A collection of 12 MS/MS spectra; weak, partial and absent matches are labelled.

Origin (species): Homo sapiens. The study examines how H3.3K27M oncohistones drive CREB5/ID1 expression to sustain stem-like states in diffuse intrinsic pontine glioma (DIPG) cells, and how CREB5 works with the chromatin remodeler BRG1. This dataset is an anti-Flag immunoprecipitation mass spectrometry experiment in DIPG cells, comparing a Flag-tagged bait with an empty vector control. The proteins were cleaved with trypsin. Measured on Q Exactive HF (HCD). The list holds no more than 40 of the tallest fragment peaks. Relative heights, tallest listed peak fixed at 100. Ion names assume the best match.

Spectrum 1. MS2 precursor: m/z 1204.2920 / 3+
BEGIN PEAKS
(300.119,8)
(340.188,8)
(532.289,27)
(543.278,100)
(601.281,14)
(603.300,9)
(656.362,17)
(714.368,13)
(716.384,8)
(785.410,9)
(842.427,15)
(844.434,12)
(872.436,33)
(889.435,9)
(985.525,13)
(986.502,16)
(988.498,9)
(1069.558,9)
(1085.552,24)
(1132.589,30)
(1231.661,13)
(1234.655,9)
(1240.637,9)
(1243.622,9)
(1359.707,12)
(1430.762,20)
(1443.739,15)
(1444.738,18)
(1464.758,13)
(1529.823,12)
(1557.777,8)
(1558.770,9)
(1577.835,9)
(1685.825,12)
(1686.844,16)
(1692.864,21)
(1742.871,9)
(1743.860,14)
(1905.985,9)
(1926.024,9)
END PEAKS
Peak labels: -
Top hit: unassigned

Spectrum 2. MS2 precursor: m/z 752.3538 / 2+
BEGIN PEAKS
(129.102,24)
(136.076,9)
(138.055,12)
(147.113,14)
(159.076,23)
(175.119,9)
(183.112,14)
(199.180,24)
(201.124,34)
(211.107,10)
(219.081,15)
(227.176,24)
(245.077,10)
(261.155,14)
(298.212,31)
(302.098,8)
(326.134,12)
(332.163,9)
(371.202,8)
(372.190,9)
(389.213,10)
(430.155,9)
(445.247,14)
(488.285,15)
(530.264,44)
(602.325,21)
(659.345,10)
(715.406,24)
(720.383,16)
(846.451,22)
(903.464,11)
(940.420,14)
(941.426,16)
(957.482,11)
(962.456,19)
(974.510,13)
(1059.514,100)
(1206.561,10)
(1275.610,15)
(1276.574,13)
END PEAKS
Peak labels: 147.11 = y1+ +K | 261.16 = y2+ +N | 389.21 = y3+ +Q | 488.29 = y4+ +V | 602.33 = y5+ +N | 715.41 = y6+ +L | 846.45 = y7+ +M | 974.51 = y8+ +Q | 1275.61 = y10+ +DE(cam) | 129.10 = y1-H2O+ | 371.20 = y3-H2O+ | 372.19 = y3-NH3+ | 957.48 = y8-NH3+ | 211.11 = b2-H2O+ | 326.13 = b3-H2O+ | 201.12 = a2+ | 430.16 = int DE(cam)Q
Top hit: EVDE(cam)QMLNVQNK
Conf.: tentative

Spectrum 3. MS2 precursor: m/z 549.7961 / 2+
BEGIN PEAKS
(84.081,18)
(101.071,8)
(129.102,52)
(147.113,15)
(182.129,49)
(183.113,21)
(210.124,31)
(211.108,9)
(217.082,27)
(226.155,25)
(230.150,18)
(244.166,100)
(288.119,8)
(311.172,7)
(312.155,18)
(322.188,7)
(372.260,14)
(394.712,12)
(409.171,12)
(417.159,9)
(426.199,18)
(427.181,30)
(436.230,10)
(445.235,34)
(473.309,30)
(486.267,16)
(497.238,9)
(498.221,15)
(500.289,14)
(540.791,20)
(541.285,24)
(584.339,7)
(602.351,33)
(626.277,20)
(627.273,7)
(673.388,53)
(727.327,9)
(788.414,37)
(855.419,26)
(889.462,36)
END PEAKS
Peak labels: -
Top hit: not identified

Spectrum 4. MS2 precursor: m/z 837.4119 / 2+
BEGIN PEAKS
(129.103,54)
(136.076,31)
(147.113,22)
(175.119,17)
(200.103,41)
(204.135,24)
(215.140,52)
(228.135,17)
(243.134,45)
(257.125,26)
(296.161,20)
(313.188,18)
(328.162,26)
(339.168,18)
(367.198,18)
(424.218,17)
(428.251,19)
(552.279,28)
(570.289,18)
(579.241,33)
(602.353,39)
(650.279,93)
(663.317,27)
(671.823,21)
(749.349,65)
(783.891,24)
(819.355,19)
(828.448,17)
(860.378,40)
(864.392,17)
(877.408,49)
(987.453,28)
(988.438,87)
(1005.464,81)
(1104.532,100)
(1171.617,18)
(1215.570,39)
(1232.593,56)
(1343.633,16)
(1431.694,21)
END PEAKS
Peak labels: 147.11 = y1+ +K | 204.14 = y2+ +G | 367.20 = y3+ +Y | 579.24 = y5+ +D(-h2o)D | 650.28 = y6+ +A | 749.35 = y7+ +V | 877.41 = y8+ +Q | 1005.46 = y9+ +Q | 1104.53 = y10+ +V | 1232.59 = y11+ +Q | 1431.69 = y13+ +AQ | 243.13 = b2+ +EL | 570.29 = b5+ +AQQ | 129.10 = y1-H2O+ | 860.38 = y8-NH3+ | 987.45 = y9-H2O+ | 988.44 = y9-NH3+ | 1215.57 = y11-NH3+ | 1343.63 = y12-NH3+ | 671.82 = y12-H2O++ | 296.16 = b3-H2O+ | 424.22 = b4-H2O+ | 552.28 = b5-H2O+ | 215.14 = a2+ | 200.10 = int AQ | 228.14 = int QV | 257.13 = int QQ | 313.19 = int LAQ | 328.16 = int AQQ | 136.08 = imm(Y)
Top hit: ELAQQVQQVAD(-h2o)DYGK
Conf.: tentative
Runners-up: ELAQQVQQVADD(-h2o)YGK [tentative]
These differ only in where the modification sits.
Protein match: Probable ATP-dependent RNA helicase DDX17 (DDX17, Q92841)

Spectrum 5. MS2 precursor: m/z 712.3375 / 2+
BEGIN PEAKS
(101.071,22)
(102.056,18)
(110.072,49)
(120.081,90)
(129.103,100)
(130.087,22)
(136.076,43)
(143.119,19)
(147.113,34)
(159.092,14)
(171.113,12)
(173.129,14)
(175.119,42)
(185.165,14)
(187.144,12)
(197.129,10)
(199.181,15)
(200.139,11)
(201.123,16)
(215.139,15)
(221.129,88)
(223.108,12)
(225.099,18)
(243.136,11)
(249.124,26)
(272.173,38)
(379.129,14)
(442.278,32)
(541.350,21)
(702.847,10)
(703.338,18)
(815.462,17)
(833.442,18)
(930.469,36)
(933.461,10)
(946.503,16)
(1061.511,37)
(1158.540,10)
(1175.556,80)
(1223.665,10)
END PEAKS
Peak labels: 175.12 = y1+ +R | 272.17 = y2+ +P | 442.28 = y4+ +GL | 541.35 = y5+ +V | 930.47 = y8+ +D(-h2o)EY | 1061.51 = y9+ +M | 1175.56 = y10+ +N | 249.12 = b2+ +TF | 221.13 = a2+ | 703.34 = prec-H2O++ | 143.12 = int GL-CO | 171.11 = int GL | 102.06 = imm(E) | 120.08 = imm(F) | 136.08 = imm(Y)
Top hit: TFNMD(-h2o)EYVGLPR
Conf.: good
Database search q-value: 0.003

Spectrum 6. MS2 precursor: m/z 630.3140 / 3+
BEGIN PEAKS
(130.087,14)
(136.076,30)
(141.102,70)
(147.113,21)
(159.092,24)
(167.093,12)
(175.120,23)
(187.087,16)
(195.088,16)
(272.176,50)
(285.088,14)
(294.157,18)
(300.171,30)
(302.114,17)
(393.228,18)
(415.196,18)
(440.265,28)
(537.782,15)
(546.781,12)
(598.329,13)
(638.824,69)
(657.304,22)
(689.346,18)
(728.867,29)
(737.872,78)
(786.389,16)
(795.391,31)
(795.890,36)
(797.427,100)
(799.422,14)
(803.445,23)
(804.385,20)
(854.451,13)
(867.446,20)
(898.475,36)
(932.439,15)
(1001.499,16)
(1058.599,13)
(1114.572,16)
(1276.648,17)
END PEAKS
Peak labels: 175.12 = y1+ +R | 797.43 = y9+ | 898.48 = y10+ +T | 546.78 = y11++ +H(cam) | 1276.65 = y13+ +PS | 638.82 = y13++ | 689.35 = y14++ +T | 737.87 = y15++ +P | 795.39 = y16++ +D | 300.17 = b2+ +IW | 415.20 = b3+ +D | 728.87 = y15-H2O++ | 786.39 = y16-H2O++ | 272.18 = a2+ | 302.11 = int WD | 159.09 = imm(W) | 795.89 = y16++ iso1
Top hit: IWDPTPSH(cam)TPAGAATPGR
Conf.: tentative

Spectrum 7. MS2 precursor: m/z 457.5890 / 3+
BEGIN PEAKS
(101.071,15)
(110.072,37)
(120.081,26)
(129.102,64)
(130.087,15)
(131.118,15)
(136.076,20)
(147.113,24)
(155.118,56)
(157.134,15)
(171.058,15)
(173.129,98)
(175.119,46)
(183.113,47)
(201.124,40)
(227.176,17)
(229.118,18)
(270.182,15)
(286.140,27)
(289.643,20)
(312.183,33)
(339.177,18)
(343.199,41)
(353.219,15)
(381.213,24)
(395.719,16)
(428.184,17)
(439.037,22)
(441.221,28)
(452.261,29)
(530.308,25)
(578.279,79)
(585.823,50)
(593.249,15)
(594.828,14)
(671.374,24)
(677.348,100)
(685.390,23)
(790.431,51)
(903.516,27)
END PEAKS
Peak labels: 175.12 = y1+ +R | 441.22 = y3+ +EH | 578.28 = y4+ +H | 289.64 = y4++ | 677.35 = y5+ +V | 339.18 = y5++ | 790.43 = y6+ +I | 395.72 = y6++ | 903.52 = y7+ +L | 452.26 = y7++ | 530.31 = y9++ +GV | 585.82 = y10++ +E(-h2o) | 201.12 = b2+ +TV | 183.11 = b2-H2O+ | 173.13 = a2+ | 227.18 = int LI | 270.18 = int GVL | 381.21 = int E(-h2o)GVL | 110.07 = imm(H)
Top hit: TVE(-h2o)GVLIVHEHR
Conf.: fair
Runners-up: T(-h2o)VEGVLIVHEHR [speculative]
These differ only in where the modification sits.
Protein match: Cleavage and polyadenylation specificity factor subunit 5 (NUDT21, O43809)

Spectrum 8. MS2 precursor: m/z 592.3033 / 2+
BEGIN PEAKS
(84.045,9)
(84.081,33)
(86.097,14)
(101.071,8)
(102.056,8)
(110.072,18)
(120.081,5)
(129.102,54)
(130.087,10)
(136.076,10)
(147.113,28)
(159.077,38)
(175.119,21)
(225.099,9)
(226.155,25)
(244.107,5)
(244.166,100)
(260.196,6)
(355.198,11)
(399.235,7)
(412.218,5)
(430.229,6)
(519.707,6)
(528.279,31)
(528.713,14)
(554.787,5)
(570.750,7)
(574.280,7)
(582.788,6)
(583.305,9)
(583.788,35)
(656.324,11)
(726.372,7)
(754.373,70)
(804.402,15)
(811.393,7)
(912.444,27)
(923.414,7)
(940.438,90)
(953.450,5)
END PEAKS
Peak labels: 147.11 = y1+ +K | 244.17 = y2+ +P | 430.23 = y3+ +E(cam) | 656.32 = y5+ +PE | 399.24 = b3+ +RLE | 528.28 = b4+ +E | 754.37 = b6+ +PE | 940.44 = b7+ +E(cam) | 129.10 = y1-H2O+ | 130.09 = y1-NH3+ | 226.16 = y2-H2O+ | 412.22 = y3-H2O+ | 923.41 = b7-NH3+ | 912.44 = a7+ | 583.79 = prec-NH3++ | 84.05 = imm(E-H2O) | 84.08 = imm(K-NH3) | 86.10 = imm(L/I) | 102.06 = imm(E)
Top hit: RLEEPEE(cam)PK
Conf.: fair

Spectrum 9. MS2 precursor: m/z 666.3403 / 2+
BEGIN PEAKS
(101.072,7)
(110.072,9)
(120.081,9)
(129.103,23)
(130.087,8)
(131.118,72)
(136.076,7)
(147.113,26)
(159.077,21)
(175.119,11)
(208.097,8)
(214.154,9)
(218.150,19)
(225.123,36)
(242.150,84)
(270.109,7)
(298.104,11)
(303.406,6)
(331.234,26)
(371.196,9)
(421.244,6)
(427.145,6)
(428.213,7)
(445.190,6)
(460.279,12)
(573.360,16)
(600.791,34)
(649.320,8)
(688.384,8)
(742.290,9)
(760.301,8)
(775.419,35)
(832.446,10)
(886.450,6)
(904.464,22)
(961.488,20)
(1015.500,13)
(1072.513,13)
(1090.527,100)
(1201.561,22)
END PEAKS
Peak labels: 147.11 = y1+ +K | 218.15 = y2+ +A | 331.23 = y3+ +L | 460.28 = y4+ +E | 573.36 = y5+ +L | 688.38 = y6+ +D | 775.42 = y7+ +S | 904.46 = y8+ +E | 1090.53 = y9+ +E(cam) | 242.15 = b2+ +LQ | 428.21 = b3+ +E(cam) | 129.10 = y1-H2O+ | 130.09 = y1-NH3+ | 886.45 = y8-H2O+ | 1072.51 = y9-H2O+ | 1201.56 = y10-NH3+ | 600.79 = y10-H2O++ | 225.12 = b2-NH3+ | 742.29 = b6-NH3+ | 214.15 = a2+ | 445.19 = int ESDL | 101.07 = imm(Q)
Top hit: LQE(cam)ESDLELAK
Conf.: fair

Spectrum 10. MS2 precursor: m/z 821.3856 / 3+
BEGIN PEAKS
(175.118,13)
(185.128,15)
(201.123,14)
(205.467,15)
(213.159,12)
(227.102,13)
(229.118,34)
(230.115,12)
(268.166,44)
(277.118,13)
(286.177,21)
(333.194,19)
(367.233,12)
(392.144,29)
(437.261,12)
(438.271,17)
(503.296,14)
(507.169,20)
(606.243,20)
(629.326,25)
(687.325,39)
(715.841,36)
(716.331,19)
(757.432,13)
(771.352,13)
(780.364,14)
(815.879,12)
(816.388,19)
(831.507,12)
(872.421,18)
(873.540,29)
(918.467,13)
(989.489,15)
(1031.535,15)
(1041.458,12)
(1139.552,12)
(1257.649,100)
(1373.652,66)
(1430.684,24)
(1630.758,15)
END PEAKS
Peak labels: 333.19 = y2+ +WK | 503.30 = y4+ +GI | 989.49 = y8+ | 1373.65 = y12+ | 687.33 = y12++ | 780.36 = y13++ +E(cam) | 1630.76 = y14+ +A | 815.88 = y14++ | 872.42 = y15++ +I | 229.12 = b2+ +ID | 771.35 = y13-H2O++ | 201.12 = a2+ | 392.14 = int DFE | 507.17 = int DFED | 816.39 = y14++ iso1
Top hit: IDFEDVIAE(cam)PEGTHSFDGIWK
Conf.: speculative

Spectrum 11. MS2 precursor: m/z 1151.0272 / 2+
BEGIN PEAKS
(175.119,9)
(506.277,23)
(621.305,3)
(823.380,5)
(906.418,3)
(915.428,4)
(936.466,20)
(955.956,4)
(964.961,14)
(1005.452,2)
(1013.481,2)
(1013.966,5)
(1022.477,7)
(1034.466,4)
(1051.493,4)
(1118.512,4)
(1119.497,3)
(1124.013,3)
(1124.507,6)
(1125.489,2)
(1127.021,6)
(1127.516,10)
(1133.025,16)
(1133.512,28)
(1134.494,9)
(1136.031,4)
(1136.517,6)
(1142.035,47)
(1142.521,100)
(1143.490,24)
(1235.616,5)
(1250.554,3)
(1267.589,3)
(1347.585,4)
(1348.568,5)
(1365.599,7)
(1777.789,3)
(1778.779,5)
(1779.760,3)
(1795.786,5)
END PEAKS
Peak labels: -
Top hit: not identified

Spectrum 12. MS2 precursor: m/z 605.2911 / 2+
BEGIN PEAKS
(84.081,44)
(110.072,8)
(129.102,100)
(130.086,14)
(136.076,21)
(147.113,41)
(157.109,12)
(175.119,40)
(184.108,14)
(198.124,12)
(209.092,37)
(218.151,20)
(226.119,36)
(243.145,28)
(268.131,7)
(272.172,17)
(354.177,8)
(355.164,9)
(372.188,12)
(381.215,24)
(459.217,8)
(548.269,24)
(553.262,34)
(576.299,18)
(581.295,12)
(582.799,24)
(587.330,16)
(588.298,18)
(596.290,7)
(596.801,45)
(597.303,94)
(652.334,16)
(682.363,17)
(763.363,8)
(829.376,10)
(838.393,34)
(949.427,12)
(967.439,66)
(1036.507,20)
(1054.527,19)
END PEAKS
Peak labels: 147.11 = y1+ +K | 218.15 = y2+ +A | 381.22 = y3+ +Y | 581.30 = y5+ +AE | 652.33 = y6+ +A | 838.39 = y7+ +E(cam) | 967.44 = y8+ +E | 548.27 = y9++ +K | 243.15 = b2+ +NK | 372.19 = b3+ +E | 829.38 = b7+ | 129.10 = y1-H2O+ | 130.09 = y1-NH3+ | 949.43 = y8-H2O+ | 226.12 = b2-NH3+ | 354.18 = b3-H2O+ | 355.16 = b3-NH3+ | 596.29 = prec-H2O++ | 84.08 = imm(K-NH3) | 136.08 = imm(Y)
Top hit: NKEE(cam)AAEYAK
Conf.: fair